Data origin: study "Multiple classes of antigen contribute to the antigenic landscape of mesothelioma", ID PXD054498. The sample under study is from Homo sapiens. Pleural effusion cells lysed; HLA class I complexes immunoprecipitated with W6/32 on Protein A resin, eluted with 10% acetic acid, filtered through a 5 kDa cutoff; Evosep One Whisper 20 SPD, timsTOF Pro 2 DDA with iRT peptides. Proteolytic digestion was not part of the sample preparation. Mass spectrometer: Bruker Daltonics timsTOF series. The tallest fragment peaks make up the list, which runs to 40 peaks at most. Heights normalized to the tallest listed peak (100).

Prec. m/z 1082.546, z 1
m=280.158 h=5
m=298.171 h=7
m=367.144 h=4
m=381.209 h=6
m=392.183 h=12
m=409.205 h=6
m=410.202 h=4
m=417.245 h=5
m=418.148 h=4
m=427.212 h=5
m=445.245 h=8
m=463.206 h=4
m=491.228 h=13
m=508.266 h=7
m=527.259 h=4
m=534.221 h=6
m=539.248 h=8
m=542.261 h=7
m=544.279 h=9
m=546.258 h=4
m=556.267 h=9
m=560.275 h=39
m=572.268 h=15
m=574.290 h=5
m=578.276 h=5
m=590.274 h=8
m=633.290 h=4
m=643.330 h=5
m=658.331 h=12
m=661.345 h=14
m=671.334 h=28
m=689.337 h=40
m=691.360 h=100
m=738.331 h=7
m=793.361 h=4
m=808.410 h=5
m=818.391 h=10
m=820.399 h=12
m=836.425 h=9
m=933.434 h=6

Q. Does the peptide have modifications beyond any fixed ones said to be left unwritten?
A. The answer is no.

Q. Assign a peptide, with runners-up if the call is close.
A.
- VYEPTVFDL | 90%

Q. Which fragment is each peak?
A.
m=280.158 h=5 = internal PTV-H2O
m=298.171 h=7 = internal PTV
m=367.144 h=4 = ?
m=381.209 h=6 = ?
m=392.183 h=12 = b3
m=409.205 h=6 = ?
m=410.202 h=4 = ?
m=417.245 h=5 = ?
m=418.148 h=4 = ?
m=427.212 h=5 = internal EPTV
m=445.245 h=8 = internal PTVF
m=463.206 h=4 = ?
m=491.228 h=13 = ?
m=508.266 h=7 = ?
m=527.259 h=4 = ?
m=534.221 h=6 = ?
m=539.248 h=8 = ?
m=542.261 h=7 = ?
m=544.279 h=9 = ?
m=546.258 h=4 = ?
m=556.267 h=9 = ?
m=560.275 h=39 = ?
m=572.268 h=15 = b5-H2O
m=574.290 h=5 = ?
m=578.276 h=5 = ?
m=590.274 h=8 = b5
m=633.290 h=4 = ?
m=643.330 h=5 = ?
m=658.331 h=12 = ?
m=661.345 h=14 = a6
m=671.334 h=28 = b6-H2O
m=689.337 h=40 = b6
m=691.360 h=100 = y6
m=738.331 h=7 = ?
m=793.361 h=4 = ?
m=808.410 h=5 = a7
m=818.391 h=10 = b7-H2O
m=820.399 h=12 = y7
m=836.425 h=9 = b7
m=933.434 h=6 = b8-H2O

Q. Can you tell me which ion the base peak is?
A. It is y6 at m/z 691.360: the last 6 residues (PTVFDL), charge 1+.

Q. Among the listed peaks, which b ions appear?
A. b3, b5, b6 and b7.

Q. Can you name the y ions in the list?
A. y6 and y7.